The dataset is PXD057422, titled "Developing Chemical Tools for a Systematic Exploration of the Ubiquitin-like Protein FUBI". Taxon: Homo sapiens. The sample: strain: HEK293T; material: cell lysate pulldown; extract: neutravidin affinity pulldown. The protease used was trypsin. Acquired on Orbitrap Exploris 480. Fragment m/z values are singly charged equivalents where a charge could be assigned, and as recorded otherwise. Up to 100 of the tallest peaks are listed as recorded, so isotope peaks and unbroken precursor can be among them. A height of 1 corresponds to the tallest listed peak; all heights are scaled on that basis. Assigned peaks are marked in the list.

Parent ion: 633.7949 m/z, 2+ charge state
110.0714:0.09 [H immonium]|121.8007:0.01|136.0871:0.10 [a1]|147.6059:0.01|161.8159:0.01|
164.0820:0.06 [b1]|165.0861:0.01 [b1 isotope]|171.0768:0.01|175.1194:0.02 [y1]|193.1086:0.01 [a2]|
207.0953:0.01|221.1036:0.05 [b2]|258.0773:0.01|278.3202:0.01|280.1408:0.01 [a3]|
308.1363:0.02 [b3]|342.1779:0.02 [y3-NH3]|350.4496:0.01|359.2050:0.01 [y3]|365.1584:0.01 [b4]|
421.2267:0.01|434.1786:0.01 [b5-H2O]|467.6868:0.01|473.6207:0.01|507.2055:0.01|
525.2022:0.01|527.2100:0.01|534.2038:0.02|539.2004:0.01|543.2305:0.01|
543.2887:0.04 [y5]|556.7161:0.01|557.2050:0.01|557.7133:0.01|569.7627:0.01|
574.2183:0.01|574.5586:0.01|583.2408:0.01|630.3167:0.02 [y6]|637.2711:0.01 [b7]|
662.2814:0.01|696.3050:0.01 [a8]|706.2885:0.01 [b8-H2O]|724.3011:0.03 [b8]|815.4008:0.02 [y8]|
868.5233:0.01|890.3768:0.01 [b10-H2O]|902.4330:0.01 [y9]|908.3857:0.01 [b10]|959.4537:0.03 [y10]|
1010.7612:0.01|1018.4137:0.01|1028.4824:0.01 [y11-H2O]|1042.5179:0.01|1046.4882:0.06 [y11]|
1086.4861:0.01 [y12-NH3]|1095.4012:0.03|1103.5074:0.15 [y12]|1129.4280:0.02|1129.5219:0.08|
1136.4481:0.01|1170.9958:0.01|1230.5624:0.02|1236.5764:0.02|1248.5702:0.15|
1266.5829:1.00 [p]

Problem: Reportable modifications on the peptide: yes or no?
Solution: Yes. The peptide carries the following: an acetaldehyde adduct on the N-terminus.

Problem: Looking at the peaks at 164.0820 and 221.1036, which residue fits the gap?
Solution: gap=57.0216; residue=glycine (G); residue mass=57.0215

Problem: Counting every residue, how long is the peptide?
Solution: A total of 13 residues.

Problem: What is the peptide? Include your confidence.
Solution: (+26)-HGSGSGQSPSPSR (prob. 85%); anything else (prob. 15%)